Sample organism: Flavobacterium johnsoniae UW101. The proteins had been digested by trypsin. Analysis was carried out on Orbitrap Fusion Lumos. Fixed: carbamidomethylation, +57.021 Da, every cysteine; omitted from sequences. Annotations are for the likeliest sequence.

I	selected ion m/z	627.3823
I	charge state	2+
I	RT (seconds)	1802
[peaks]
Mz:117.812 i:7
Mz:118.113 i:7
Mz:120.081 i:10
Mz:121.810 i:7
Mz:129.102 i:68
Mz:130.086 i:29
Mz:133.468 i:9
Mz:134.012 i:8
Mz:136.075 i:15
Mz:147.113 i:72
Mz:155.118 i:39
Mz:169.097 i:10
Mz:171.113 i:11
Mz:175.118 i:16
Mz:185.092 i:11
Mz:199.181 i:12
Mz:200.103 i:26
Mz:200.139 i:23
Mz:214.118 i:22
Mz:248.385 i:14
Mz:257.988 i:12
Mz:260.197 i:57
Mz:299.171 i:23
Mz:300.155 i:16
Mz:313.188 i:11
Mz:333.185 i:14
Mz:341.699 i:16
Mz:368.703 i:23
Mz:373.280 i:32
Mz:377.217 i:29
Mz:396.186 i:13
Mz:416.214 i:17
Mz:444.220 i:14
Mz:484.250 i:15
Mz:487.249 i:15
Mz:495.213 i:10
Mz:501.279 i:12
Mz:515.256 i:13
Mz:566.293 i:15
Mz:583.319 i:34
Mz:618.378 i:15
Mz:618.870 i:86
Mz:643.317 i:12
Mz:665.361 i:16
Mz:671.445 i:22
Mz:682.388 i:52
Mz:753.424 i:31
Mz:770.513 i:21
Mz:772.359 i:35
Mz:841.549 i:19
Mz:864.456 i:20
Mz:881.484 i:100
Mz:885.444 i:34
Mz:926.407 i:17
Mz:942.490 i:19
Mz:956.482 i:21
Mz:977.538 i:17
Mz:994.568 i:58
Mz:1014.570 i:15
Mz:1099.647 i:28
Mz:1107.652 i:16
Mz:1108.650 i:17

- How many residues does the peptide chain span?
  A total of 12 residues.

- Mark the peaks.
  147.11 (y1); 260.20 (y2); 373.28 (y3); 671.45 (y6); 770.51 (y7); 841.55 (y8); 1099.65 (y11); 155.12 (b1); 299.17 (b3); 484.25 (b5); 583.32 (b6); 682.39 (b7); 341.70 (b7²⁺); 753.42 (b8); 377.22 (b8²⁺); 881.48 (b9); 994.57 (b10); 1107.65 (b11); 129.10 (y1-H2O); 130.09 (y1-NH3); 396.19 (b4-NH3); 566.29 (b6-NH3); 665.36 (b7-NH3); 333.19 (b7-NH3²⁺); 368.70 (b8-NH3²⁺); 864.46 (b9-NH3); 977.54 (b10-NH3); 618.38 (precursor-H2O²⁺); 618.87 (precursor-NH3²⁺); 171.11 (internal-AV); 200.10 (internal-AQ); 313.19 (internal-AQL); 1108.65 (b11+i)

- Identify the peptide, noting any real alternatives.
  [Delta:H(2)C(2)]-KGSNAVVAQLIK [high]

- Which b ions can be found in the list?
  b1, b3, b5, b6, b7, b8, b9, b10 and b11.

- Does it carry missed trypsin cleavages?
  Missed sites: 1, after K1.